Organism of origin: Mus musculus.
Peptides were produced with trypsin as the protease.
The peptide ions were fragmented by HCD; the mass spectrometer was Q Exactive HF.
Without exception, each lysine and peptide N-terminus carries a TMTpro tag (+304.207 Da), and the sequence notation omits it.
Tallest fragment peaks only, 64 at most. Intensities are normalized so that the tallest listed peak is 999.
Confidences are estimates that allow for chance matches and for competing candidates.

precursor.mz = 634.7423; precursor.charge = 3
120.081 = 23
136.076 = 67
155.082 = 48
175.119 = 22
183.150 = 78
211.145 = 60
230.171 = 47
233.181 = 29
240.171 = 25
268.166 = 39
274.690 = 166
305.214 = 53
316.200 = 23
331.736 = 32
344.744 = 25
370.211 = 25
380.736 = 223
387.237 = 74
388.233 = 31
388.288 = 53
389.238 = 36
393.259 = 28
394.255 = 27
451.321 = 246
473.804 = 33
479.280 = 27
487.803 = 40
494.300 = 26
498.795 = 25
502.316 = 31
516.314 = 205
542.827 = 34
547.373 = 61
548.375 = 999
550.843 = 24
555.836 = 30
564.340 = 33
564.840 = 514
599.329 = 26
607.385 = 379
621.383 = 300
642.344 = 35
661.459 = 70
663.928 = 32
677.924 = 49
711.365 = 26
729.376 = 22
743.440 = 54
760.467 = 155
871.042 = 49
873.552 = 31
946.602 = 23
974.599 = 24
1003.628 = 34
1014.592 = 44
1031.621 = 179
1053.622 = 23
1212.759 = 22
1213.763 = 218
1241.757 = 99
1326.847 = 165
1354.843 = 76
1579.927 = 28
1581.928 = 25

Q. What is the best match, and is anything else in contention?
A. RLADLTGPIIPK
Match confidence: very high

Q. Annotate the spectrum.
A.
- y2, 548.38
- b8^2+, 564.84
- b9^2+, 621.38
- y1, 451.32
- b4^2+, 380.74
- a9, 1213.76
- b7^2+, 516.31
- b7, 1031.62
- y2^2+, 274.69
- a10, 1326.85
- b4, 760.47
- b9, 1241.76
- int(PI-CO), 183.15
- b10, 1354.84
- y3, 661.46
- int(PI), 211.15
- b4-NH3, 743.44
- intact tag, 305.21
- b10^2+, 677.92
- int(GP), 155.08
- b7-NH3, 1014.59
- b6^2+, 487.80
- int(GPI), 268.17
- a7, 1003.63
- b5, 873.55
- b8-H2O^2+, 555.84
- b6, 974.60
- a6, 946.60

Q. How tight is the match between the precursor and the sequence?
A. The calculated m/z equals 634.7392; accordingly, the error equals +4.8 ppm.

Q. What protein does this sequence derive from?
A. Tropomodulin-1 (Tmod1, P49813), residues 343 to 354.